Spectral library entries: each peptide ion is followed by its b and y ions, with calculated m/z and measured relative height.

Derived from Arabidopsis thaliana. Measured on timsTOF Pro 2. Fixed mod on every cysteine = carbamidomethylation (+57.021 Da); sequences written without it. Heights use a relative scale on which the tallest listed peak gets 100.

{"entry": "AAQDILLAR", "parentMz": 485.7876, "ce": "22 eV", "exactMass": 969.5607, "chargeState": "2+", "peaks": [[246.156,100,"y2"],[359.240,59,"y3"],[386.167,88,"b4"],[472.324,97,"y4"],[585.408,56,"y5"],[700.435,64,"y6"],[725.419,60,"b7"],[828.494,69,"y7"]]}

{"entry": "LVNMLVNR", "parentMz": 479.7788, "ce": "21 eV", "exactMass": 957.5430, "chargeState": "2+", "peaks": [[213.160,77,"b2"],[289.162,53,"y2"],[327.203,57,"b3"],[388.230,68,"y3"],[458.243,57,"b4"],[501.314,41,"y4"],[571.327,23,"b5"],[632.355,36,"y5"],[746.398,100,"y6"],[845.466,55,"y7"]]}

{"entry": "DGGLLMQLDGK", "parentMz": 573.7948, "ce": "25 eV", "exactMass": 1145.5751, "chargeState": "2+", "peaks": [[343.161,100,"b4"],[432.245,56,"y4"],[456.245,39,"b5"],[560.304,67,"y5"],[587.286,30,"b6"],[691.344,60,"y6"],[804.428,65,"y7"],[943.455,21,"b9"]]}

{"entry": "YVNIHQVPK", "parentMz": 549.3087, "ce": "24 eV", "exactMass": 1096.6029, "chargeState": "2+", "peaks": [[244.166,57,"y2"],[377.182,73,"b3"],[471.293,35,"y4"],[608.352,56,"y5"],[721.436,75,"y6"],[835.478,50,"y7"],[854.452,89,"b7"],[934.547,100,"y8"]]}

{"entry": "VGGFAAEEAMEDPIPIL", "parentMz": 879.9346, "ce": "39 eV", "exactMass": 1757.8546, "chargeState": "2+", "peaks": [[342.239,75,"y3"],[667.403,60,"y6"],[761.346,62,"b8"],[832.384,100,"b9"],[963.424,67,"b10"],[1092.467,58,"b11"],[1207.494,54,"b12"],[1417.630,47,"b14"]]}

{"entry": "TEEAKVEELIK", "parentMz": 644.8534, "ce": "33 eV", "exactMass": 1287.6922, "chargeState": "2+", "peaks": [[231.098,81,"b2"],[431.177,43,"b4"],[502.324,100,"y4"],[559.272,32,"b5"],[631.366,77,"y5"],[658.341,75,"b6"],[730.435,52,"y6"],[858.529,35,"y7"],[916.426,77,"b8"],[929.567,59,"y8"],[1029.510,19,"b9"],[1058.609,29,"y9"]]}

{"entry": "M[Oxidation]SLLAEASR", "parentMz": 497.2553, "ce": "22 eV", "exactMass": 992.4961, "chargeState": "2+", "peaks": [[333.188,46,"y3"],[348.159,78,"b3"],[461.243,100,"b4"],[462.231,73,"y4"],[532.280,51,"b5"],[533.268,91,"y5"],[646.352,86,"y6"],[759.436,49,"y7"],[846.468,38,"y8"]]}

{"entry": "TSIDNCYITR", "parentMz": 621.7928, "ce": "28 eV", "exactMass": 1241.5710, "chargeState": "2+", "peaks": [[531.241,72,"b5"],[552.314,48,"y4"],[712.345,28,"y5"],[826.388,100,"y6"],[941.415,56,"y7"],[1054.499,72,"y8"]]}

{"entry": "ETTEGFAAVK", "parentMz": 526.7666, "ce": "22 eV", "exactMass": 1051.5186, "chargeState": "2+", "peaks": [[388.255,57,"y4"],[461.188,33,"b4"],[535.324,47,"y5"],[592.345,100,"y6"],[721.388,31,"y7"],[736.315,46,"b7"],[822.436,52,"y8"],[906.420,26,"b9"]]}

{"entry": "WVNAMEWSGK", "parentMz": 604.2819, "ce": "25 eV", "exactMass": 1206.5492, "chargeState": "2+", "peaks": [[286.155,75,"b2"],[400.198,62,"b3"],[606.288,95,"y5"],[737.329,66,"y6"],[808.366,100,"y7"],[922.409,52,"y8"],[1021.477,13,"y9"]]}

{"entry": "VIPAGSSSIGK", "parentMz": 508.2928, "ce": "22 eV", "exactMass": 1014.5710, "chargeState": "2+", "peaks": [[491.282,29,"y5"],[578.314,30,"y6"],[635.336,36,"y7"],[706.373,20,"y8"],[803.426,100,"y9"]]}

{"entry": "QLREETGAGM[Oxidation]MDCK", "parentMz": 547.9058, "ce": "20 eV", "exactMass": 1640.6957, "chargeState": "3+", "peaks": [[307.143,73,"y2"],[379.138,78,"y6++"],[414.656,85,"y7++"],[422.170,51,"y3"],[443.225,85,"b8++"],[471.736,86,"b9++"],[553.211,100,"y4"],[656.336,29,"b5"],[700.246,35,"y5"],[700.784,46,"y12++"],[757.268,33,"y6"],[757.384,28,"b6"],[814.405,59,"b7"],[828.305,26,"y7"],[885.326,78,"y8"],[885.442,22,"b8"],[986.374,28,"y9"]]}

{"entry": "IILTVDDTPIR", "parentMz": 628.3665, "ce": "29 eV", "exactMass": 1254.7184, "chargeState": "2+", "peaks": [[385.256,72,"y3"],[441.307,65,"b4"],[486.303,43,"y4"],[540.376,100,"b5"],[601.330,62,"y5"],[716.357,8,"y6"],[815.426,47,"y7"],[916.473,64,"y8"],[1029.557,75,"y9"]]}